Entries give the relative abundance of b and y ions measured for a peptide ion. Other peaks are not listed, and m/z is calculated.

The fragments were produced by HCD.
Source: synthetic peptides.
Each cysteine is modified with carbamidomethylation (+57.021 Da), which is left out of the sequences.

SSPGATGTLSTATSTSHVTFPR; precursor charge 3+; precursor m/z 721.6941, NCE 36
175.119 = 29 "y1"
272.172 = 39 "y2"
378.711 = 14 "y6^2+"
419.240 = 27 "y3"
516.267 = 11 "y9^2+"
520.288 = 73 "y4"
566.791 = 9 "y10^2+"
602.309 = 9 "y11^2+"
619.356 = 57 "y5"
652.833 = 12 "y12^2+"
696.349 = 38 "y13^2+"
752.891 = 10 "y14^2+"
756.415 = 39 "y6"
843.447 = 43 "y7"
882.450 = 8 "y17^2+"
944.495 = 43 "y8"
946.479 = 11 "y19^2+"
1031.527 = 66 "y9"
1132.575 = 100 "y10"
1203.612 = 62 "y11"
1304.659 = 52 "y12"
1391.691 = 73 "y13"
1504.775 = 11 "y14"

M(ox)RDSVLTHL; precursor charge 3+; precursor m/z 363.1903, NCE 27
132.102 = 16 "y1"
242.150 = 5 "y4^2+"
253.605 = 7 "b4^2+"
269.161 = 98 "y2"
370.208 = 62 "y3"
419.171 = 18 "b3"
483.293 = 77 "y4"
506.203 = 100 "b4"
582.361 = 5 "y5"
605.271 = 26 "b5"

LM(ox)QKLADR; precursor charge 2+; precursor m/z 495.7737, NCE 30
175.119 = 85 "y1"
261.127 = 23 "b2"
361.183 = 28 "y3"
439.232 = 100 "y7^2+"
474.267 = 58 "y4"
602.362 = 58 "y5"
730.421 = 78 "y6"

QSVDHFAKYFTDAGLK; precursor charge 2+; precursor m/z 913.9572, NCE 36
147.113 = 64 "y1"
216.098 = 13 "b2"
260.197 = 33 "y2"
317.218 = 34 "y3"
388.255 = 75 "y4"
503.282 = 10 "y5"
567.252 = 15 "b5"
604.330 = 15 "y6"
699.364 = 14 "y12^2+"
714.321 = 13 "b6"
751.398 = 33 "y7"
913.453 = 94 "b8"
914.462 = 100 "y8"
1042.557 = 13 "y9"
1113.594 = 40 "y10"
1260.662 = 14 "y11"

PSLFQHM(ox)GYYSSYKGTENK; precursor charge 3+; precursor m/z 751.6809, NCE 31
147.113 = 46 "y1"
185.092 = 99 "b2"
261.156 = 100 "y2"
298.176 = 63 "b3"
338.685 = 9 "y6^2+"
355.685 = 16 "b6^2+"
390.198 = 10 "y3"
429.202 = 14 "b7^2+"
445.245 = 16 "b4"
457.713 = 21 "b8^2+"
463.733 = 12 "y8^2+"
491.246 = 13 "y4"
507.249 = 25 "y9^2+"
539.245 = 20 "b9^2+"
548.267 = 83 "y5"
573.303 = 14 "b5"
588.780 = 18 "y10^2+"
620.776 = 11 "b10^2+"
664.292 = 8 "b11^2+"
676.362 = 68 "y6"
710.362 = 35 "b6"
772.340 = 19 "y13^2+"
839.426 = 28 "y7"
840.870 = 33 "y14^2+"
914.419 = 12 "b8"
926.458 = 34 "y8"
978.433 = 21 "y16^2+"
1013.490 = 65 "y9"
1034.975 = 13 "y17^2+"
1077.482 = 13 "b9"
1078.491 = 30 "y18^2+"
1176.553 = 41 "y10"
1396.638 = 18 "y12"